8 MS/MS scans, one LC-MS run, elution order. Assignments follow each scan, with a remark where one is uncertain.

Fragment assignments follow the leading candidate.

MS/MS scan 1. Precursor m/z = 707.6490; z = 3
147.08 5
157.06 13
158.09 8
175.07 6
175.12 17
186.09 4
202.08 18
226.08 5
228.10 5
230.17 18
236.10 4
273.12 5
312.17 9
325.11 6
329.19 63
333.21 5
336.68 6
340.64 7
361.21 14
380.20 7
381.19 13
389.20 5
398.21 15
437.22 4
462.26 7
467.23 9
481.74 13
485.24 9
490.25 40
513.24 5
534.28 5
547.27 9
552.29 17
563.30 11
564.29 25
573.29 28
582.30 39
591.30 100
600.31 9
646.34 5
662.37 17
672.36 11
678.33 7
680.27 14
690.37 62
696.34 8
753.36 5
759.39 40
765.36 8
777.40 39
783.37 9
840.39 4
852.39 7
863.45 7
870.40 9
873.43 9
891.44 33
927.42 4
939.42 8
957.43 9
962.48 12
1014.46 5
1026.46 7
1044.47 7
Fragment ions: 158.09 y1-17 | 175.12 y1 | 230.17 cleaved tag | 273.12 int. SNA | 312.17 y3-17 | 329.19 y3 | 340.64 y6^2 | 398.21 y4-98 | 485.24 y5-98 | 582.30 y6-98 | 680.27 y6 | 696.34 y7-98 | 783.37 y8-98 | 870.40 y9-98 | 957.43 y10-98 | 1044.47 y11-98
Best match: (tmt)-M(ox)ETVSNASSSSNPSS(ph)PGR picked at isotope +1 [low, 50%]

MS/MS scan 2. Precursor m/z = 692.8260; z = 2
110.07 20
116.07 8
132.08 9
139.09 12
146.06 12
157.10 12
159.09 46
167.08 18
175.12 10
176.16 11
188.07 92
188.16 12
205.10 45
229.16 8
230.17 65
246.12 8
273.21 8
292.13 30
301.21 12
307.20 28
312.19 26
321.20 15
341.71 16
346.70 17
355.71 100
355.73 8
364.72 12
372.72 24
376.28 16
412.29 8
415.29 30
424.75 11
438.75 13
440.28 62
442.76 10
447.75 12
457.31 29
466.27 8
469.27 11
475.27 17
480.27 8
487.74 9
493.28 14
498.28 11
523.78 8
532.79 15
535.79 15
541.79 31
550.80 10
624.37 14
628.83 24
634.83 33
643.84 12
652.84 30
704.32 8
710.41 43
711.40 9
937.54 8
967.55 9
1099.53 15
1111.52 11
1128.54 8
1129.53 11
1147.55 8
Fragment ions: 159.09 imm. W | 205.10 y1 | 230.17 cleaved tag | 273.21 a1 | 292.13 y2 | 301.21 b1 | 355.71 b5-98^2 | 440.28 b2-17 | 447.75 b7-98^2 | 457.31 b2 | 487.74 b7-18^2 | 498.28 b8-98^2 | 541.79 b9-98^2 | 624.37 b4-17 | 643.84 parent-98^2 | 710.41 b5-98
Best match: (tmt)-ARPSS(ph)PSTSW [moderate, 75%] / (tmt)-ARPS(ph)SPSTSW [very low, 15%] / (tmt)-ARPSSPS(ph)TSW [very low, 5%]

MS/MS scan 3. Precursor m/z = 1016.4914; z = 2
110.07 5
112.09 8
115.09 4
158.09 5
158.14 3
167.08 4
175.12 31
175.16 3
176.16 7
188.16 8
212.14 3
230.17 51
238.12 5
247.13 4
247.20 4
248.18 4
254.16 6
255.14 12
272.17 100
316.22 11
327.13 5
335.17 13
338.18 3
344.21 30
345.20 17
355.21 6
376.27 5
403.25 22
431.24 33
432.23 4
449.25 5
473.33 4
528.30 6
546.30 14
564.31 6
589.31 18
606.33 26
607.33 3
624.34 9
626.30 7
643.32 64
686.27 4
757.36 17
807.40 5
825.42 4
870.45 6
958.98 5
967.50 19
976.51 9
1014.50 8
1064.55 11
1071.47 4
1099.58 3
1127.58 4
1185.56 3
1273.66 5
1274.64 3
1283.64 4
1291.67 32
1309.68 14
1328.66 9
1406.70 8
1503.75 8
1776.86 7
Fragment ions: 112.09 imm. R-17 | 158.09 y1-17 | 175.12 y1 | 230.17 cleaved tag | 254.16 y2-18 | 255.14 y2-17 | 272.17 y2 | 316.22 a1 | 327.13 int. PN(deam)N | 344.21 b1 | 355.21 y3-18 | 403.25 a2 | 431.24 b2 | 528.30 b3 | 606.33 y6-18 | 624.34 y6 | 626.30 b4-17 | 643.32 b4 | 757.36 b5 | 807.40 y8-18 | 825.42 y8 | 870.45 b6 | 967.50 parent-98^2 | 1064.55 y11-98 | 1291.67 y13-98 | 1406.70 y14-98 | 1503.75 y15-98
Best match: (tmt)-NSPN(deam)NIS(ph)GISNPPGTPR [high, 90%]

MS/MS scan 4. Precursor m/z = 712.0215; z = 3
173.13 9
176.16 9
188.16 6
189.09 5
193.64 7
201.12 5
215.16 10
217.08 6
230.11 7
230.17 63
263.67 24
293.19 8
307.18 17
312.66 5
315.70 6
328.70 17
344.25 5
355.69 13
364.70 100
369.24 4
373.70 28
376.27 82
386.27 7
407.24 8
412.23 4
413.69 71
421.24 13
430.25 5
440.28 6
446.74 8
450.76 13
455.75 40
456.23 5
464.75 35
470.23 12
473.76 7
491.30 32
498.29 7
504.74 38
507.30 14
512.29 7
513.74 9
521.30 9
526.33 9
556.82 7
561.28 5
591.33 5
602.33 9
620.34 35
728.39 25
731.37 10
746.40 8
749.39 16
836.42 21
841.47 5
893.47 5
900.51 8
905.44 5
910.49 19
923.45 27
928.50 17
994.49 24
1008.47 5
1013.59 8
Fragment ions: 173.13 int. LS-28 | 189.09 int. SE-28 | 193.64 b1^2 | 201.12 int. LS | 217.08 int. SE | 230.17 cleaved tag | 263.67 b3-98^2 | 307.18 b4-98^2 | 312.66 b3^2 | 364.70 b5-98^2 | 376.27 y1 | 386.27 b1 | 413.69 b5^2 | 421.24 b6-98^2 | 440.28 b2-17 | 464.75 b7-98^2 | 470.23 b6^2 | 491.30 y2 | 504.74 b7-18^2 | 513.74 b7^2 | 521.30 b8-98^2 | 526.33 b3-98 | 556.82 b9-98^2 | 561.28 b8-18^2 | 602.33 y3-18 | 620.34 y3 | 728.39 b5-98 | 731.37 y4-18 | 749.39 y4 | 836.42 y5 | 841.47 b6-98 | 905.44 y6-18 | 923.45 y6 | 928.50 b7-98 | 994.49 y7 | 1008.47 b7-18
Best match: (tmt)-RAS(ph)SDLSIASSEEDK(tmt) picked at isotope +1 [high, 95%]

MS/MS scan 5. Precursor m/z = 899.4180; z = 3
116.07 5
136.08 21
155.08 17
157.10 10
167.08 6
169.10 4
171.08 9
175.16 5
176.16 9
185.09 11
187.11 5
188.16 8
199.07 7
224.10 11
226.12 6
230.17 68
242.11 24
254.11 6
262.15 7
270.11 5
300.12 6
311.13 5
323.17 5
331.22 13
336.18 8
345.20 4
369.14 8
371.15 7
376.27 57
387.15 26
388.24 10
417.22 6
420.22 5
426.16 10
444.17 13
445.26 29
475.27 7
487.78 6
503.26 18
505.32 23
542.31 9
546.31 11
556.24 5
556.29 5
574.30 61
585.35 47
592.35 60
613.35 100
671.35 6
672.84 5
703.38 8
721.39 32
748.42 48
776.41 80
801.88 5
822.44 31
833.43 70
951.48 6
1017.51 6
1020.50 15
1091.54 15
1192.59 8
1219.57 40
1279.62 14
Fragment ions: 136.08 imm. Y | 155.08 int. GP | 157.10 int. PS-28 | 167.08 int. PS-18 | 169.10 int. PA | 185.09 int. PS | 187.11 int. VS | 224.10 int. GPS-18 | 226.12 int. GPA | 230.17 cleaved tag | 242.11 int. GPS | 331.22 b1 | 376.27 y1 | 387.15 int. PSSD | 388.24 b2 | 445.26 b3 | 505.32 y2 | 542.31 b4 | 585.35 a5 | 592.35 y3 | 613.35 b5 | 703.38 y4-18 | 721.39 y4 | 748.42 a6 | 776.41 b6 | 822.44 y5 | 833.43 b7 | 951.48 y6 | 1017.51 b9 | 1020.50 y7-98 | 1091.54 y8-98 | 1192.59 y9-98 | 1219.57 b11 | 1279.62 y10-98
Best match: (tmt)-TGGPAYGPSSDVSTAS(ph)ETESEK(tmt) picked at isotope +1 [very high, 98%]

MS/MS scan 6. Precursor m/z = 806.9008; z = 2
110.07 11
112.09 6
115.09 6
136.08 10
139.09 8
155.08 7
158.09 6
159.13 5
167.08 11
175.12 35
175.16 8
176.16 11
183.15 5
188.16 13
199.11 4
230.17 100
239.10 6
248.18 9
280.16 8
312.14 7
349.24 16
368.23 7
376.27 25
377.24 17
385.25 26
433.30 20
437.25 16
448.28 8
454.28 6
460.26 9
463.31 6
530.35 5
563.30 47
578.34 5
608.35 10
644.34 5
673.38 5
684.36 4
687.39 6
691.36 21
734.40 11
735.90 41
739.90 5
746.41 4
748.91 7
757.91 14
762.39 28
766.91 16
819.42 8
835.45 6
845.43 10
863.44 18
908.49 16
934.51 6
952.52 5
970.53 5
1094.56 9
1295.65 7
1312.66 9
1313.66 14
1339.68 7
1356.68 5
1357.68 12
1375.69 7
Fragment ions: 112.09 imm. R-17 | 158.09 y1-17 | 175.12 y1 | 230.17 cleaved tag | 349.24 a1 | 368.23 y3-17 | 377.24 b1 | 385.25 y3 | 448.28 b2 | 454.28 y4-98 | 563.30 b3 | 691.36 b4 | 734.40 a5 | 757.91 parent-98^2 | 762.39 b5 | 835.45 a6 | 845.43 b6-18 | 863.44 b6 | 952.52 y9-98
Best match: (tmt)-FADQATPTS(ph)PIR [high, 95%]

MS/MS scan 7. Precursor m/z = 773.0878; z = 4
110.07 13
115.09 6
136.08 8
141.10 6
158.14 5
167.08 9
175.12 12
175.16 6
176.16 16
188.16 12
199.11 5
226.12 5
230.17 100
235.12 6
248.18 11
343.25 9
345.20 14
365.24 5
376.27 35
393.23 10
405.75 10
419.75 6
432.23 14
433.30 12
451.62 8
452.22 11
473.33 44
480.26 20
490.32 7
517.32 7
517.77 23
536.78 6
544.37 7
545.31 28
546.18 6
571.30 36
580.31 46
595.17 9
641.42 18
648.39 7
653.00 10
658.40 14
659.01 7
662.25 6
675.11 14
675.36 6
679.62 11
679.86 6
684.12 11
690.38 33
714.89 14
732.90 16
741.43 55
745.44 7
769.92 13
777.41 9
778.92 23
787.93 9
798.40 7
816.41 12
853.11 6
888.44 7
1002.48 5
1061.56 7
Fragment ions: 110.07 imm. H | 230.17 cleaved tag | 345.20 b1 | 376.27 y1 | 432.23 b2 | 433.30 y2 | 517.32 a3 | 545.31 b3 | 571.30 y8-98^2 | 658.40 b4 | 690.38 y4 | 741.43 b5-98 | 888.44 y6-98
Best match: (tmt)-DSLIT(ph)PHVS(ph)RSST(ph)PRES(ph)PC(cam)GK(tmt) [very low, 20%] / (tmt)-DSLIT(ph)PHVSRS(ph)ST(ph)PRES(ph)PC(cam)GK(tmt) [very low, 20%] / (tmt)-DSLIT(ph)PHVS(ph)RS(ph)ST(ph)PRESPC(cam)GK(tmt) [very low, 15%] / (tmt)-DSLIT(ph)PHVSRSS(ph)T(ph)PRES(ph)PC(cam)GK(tmt) [very low, 10%]

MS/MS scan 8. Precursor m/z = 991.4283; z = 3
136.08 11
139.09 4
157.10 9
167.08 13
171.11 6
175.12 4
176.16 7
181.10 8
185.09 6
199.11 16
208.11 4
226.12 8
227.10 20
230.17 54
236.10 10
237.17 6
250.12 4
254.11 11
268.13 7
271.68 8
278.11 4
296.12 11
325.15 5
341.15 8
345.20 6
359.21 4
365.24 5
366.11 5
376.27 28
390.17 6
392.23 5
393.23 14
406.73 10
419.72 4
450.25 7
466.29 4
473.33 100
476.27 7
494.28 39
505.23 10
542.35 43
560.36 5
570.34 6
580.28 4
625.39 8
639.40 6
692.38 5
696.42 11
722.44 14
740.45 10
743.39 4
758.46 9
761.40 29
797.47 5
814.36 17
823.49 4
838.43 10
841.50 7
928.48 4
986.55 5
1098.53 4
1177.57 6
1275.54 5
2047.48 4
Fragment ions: 136.08 imm. Y | 157.10 int. SP-28 | 167.08 int. SP-18 | 171.11 int. TP-28 | 181.10 int. TP-18 | 185.09 int. SP | 199.11 int. TP | 227.10 int. PE | 230.17 cleaved tag | 237.17 y2^2 | 271.68 y3-98^2 | 365.24 a1 | 366.11 int. PTS(ph) | 376.27 y1 | 390.17 int. PEY | 393.23 b1 | 419.72 y5^2 | 466.29 a2 | 473.33 y2 | 476.27 b2-18 | 494.28 b2 | 542.35 y3-98 | 692.38 b4 | 740.45 y5-98 | 761.40 b5-98 | 838.43 y5 | 841.50 y6-98 | 1275.54 b9-98
Best match: (tmt)-YTPTS(ph)PS(ph)YSPSSPEYTPTS(ph)PK(tmt) [moderate, 65%] / (tmt)-YTPTS(ph)PSYS(ph)PSSPEYTPT(ph)SPK(tmt) [very low, 10%] / (tmt)-YTPTS(ph)PS(ph)YSPSSPEYT(ph)PTSPK(tmt) [very low, 10%]

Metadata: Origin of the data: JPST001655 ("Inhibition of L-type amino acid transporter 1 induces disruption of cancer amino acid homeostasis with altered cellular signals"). Organism of origin: Homo sapiens. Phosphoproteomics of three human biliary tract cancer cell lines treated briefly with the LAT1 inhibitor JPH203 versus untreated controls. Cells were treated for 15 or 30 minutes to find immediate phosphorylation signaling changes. Sample conditions: material: biliary tract cancer cells; strain: KKU-055; time: 30 min; extract: Fe(III)-IMAC phosphopeptide enrichment. Peptides were generated by digestion with trypsin. Measured on Q Exactive.